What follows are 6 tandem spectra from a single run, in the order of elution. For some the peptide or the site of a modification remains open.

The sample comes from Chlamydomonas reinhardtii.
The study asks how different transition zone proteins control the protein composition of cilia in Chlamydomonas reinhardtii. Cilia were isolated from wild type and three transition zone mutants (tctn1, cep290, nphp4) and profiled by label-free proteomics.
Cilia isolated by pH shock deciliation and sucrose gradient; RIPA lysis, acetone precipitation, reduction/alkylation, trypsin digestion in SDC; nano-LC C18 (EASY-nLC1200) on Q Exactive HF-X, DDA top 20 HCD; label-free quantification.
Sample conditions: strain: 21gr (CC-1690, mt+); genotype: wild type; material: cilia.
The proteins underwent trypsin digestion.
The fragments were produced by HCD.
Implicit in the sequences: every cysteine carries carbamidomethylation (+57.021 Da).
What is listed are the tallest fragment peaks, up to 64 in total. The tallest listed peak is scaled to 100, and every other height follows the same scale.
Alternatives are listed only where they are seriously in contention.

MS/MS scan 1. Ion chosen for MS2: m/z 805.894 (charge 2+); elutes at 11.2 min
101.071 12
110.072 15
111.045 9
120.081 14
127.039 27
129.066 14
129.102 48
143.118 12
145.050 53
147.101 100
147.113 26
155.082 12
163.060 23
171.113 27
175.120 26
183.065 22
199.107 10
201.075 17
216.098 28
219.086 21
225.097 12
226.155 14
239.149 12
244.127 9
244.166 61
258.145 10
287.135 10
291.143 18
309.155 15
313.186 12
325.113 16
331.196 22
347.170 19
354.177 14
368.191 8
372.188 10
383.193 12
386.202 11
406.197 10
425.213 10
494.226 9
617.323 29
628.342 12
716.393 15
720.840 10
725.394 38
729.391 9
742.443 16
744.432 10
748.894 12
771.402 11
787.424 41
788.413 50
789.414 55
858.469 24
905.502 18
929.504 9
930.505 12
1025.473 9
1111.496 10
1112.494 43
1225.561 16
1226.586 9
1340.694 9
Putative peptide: VASQLSASDKESMEK picked at isotope +1, probability 65% / another sequence or form, probability 35%
Annotation: imm Q at 101.071 | y1-H2O at 129.102 | a2 at 143.118 | y1 at 147.113 | b2 at 171.113 | b3 at 258.145 | b4-H2O at 368.191 | b4 at 386.202 | y4 at 494.226 | y10 at 1111.496 | y10 isotope at 1112.494

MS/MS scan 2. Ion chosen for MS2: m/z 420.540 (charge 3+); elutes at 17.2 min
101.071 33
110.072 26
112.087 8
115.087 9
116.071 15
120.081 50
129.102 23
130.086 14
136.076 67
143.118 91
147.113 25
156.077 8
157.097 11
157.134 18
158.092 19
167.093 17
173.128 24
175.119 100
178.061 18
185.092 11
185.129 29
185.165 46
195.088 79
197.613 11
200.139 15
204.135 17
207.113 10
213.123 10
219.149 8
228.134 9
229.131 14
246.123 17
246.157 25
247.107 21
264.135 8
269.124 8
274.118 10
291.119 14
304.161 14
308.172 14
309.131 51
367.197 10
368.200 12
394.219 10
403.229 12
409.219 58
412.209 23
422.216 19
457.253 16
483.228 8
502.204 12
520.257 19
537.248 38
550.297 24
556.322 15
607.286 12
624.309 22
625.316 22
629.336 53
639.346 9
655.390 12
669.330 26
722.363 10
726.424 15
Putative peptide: GHNIDPSQYAR picked at isotope +2, probability 99%
Molecular formula: C53H80N18O18 | Theoretical neutral mass: 1256.5898 Da | Stretches of unproven order: G1-H2, S7-Q8
Annotation: imm Q at 101.071 | imm H at 110.072 | imm R-NH3 at 112.087 | imm Y at 136.076 | y1-NH3 at 158.092 | a2 at 167.093 | y1 at 175.119 | b2 at 195.088 | y2-NH3 at 229.131 | y2 at 246.157 | b5++ at 269.124 | b3-H2O at 291.119 | b3 at 309.131 | a4 at 394.219 | y3 at 409.219 | b4 at 422.216 | y4-NH3 at 520.257 | b5 at 537.248 | y5-NH3 at 607.286 | y5 at 624.309 | y5 isotope at 625.316

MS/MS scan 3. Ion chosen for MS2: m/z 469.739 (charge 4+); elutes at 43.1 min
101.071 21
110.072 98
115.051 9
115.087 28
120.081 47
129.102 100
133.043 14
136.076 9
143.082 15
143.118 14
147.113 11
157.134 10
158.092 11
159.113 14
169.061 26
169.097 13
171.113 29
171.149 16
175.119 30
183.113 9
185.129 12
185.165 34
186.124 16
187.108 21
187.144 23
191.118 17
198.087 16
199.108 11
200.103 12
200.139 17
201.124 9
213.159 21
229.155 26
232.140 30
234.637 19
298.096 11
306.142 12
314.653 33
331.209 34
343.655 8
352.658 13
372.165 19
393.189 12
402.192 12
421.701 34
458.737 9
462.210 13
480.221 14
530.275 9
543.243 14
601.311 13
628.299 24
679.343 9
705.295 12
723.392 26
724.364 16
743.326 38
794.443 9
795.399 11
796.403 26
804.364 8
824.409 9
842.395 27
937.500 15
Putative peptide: QGGGPTHSVLVVDCHVGR picked at isotope +1, probability 90%
Molecular formula: C78H127N27O25S | Theoretical neutral mass: 1873.9217 Da | Stretches of unproven order: Q1-V11
Annotation: a1 at 101.071 | imm H at 110.072 | GG internal at 115.051 | imm C(cam) at 133.043 | a2 at 158.092 | SV-CO internal at 159.113 | b2-NH3 at 169.061 | SV-H2O internal at 169.097 | PT-CO internal at 171.113 | y1 at 175.119 | VL-CO internal at 185.165 | SV internal at 187.108 | PT internal at 199.108 | VL internal at 213.159 | y2 at 232.140 | y4++ at 234.637 | CH internal at 298.096 | y5-NH3++ at 306.142 | y5++ at 314.653 | y3 at 331.209 | b8-H2O++ at 352.658 | y6++ at 372.165 | GPTH internal at 393.189 | b9-H2O++ at 402.192 | y7++ at 421.701 | b10-H2O++ at 458.737 | b6-H2O at 480.221 | y5 at 628.299 | b8-NH3 at 705.295 | y6 at 743.326 | b9-NH3 at 804.364 | y7 at 842.395

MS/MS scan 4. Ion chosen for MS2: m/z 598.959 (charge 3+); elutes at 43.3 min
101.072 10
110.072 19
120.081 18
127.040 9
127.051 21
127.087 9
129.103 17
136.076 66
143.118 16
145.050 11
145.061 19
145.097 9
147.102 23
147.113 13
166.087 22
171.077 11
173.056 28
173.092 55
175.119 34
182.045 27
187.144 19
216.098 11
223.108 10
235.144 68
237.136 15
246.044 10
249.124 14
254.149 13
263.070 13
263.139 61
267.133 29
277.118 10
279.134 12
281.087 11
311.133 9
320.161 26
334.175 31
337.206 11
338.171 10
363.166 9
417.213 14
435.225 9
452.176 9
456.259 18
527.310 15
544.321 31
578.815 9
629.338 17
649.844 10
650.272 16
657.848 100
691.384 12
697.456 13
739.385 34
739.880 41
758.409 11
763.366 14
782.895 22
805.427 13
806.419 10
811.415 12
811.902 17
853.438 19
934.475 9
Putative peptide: GN(deam)GSYGTFRPQTAPPSR picked at isotope +1, probability 90%
Molecular formula: C77H116N24O26 | Theoretical neutral mass: 1792.8493 Da | Stretches of unproven order: G1-N2, F8-A13, P14-S16
Annotation: imm Q at 101.072 | imm F at 120.081 | imm Y at 136.076 | a2 at 145.061 | b2 at 173.056 | y1 at 175.119 | y4 at 456.259 | y10++ at 578.815 | y11++ at 629.338 | y12++ at 657.848 | y13++ at 739.385 | y13++ isotope at 739.880 | y14++ at 782.895 | y15++ at 811.415

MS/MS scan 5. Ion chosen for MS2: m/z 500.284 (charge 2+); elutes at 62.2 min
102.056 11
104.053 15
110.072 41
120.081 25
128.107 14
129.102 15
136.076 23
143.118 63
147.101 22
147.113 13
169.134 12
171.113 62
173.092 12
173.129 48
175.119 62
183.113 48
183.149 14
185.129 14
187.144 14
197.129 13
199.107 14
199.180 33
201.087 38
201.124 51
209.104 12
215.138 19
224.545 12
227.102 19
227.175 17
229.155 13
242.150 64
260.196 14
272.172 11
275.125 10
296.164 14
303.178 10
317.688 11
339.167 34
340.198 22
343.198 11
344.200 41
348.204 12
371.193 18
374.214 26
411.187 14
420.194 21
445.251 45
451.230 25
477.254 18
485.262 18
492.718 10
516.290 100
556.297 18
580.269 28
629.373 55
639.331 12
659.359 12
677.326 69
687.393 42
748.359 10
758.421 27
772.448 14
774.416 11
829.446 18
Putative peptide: GLAEIAAAAGR, probability 99%
Molecular formula: C42H74N14O14 | Theoretical neutral mass: 998.5509 Da | Stretches of unproven order: G1-L2, A9-G10
Annotation: imm E at 102.056 | a2 at 143.118 | b2 at 171.113 | y1 at 175.119 | b3 at 242.150 | y3 at 303.178 | a4 at 343.198 | b4 at 371.193 | y4 at 374.214 | y5 at 445.251 | y6 at 516.290 | y7 at 629.373 | y8 at 758.421 | y9 at 829.446

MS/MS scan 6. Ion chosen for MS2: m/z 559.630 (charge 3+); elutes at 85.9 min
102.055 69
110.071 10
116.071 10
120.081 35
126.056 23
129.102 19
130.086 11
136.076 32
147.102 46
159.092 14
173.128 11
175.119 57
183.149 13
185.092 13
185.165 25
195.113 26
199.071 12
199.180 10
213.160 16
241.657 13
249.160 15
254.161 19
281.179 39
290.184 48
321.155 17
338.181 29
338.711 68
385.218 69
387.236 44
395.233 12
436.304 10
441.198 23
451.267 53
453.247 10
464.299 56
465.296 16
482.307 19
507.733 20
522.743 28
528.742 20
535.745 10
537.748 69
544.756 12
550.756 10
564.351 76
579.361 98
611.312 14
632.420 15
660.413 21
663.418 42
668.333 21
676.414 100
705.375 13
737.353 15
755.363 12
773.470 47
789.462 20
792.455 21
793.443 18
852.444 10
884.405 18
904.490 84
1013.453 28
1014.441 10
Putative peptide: RLDPEGSEEVILYR picked at isotope +1, probability 99%
Molecular formula: C73H118N20O25 | Theoretical neutral mass: 1674.8577 Da | Stretches of unproven order: R1-D3, P4-E5
Annotation: imm E at 102.055 | imm Y at 136.076 | y1 at 175.119 | y2-NH3 at 321.155 | y2 at 338.181 | b3 at 385.218 | y3 at 451.267 | y4 at 564.351 | b5 at 611.312 | y5 at 663.418 | b6 at 668.333 | b7-H2O at 737.353 | b7 at 755.363 | y6 at 792.455 | b8 at 884.405 | y7-NH3 at 904.490 | b9 at 1013.453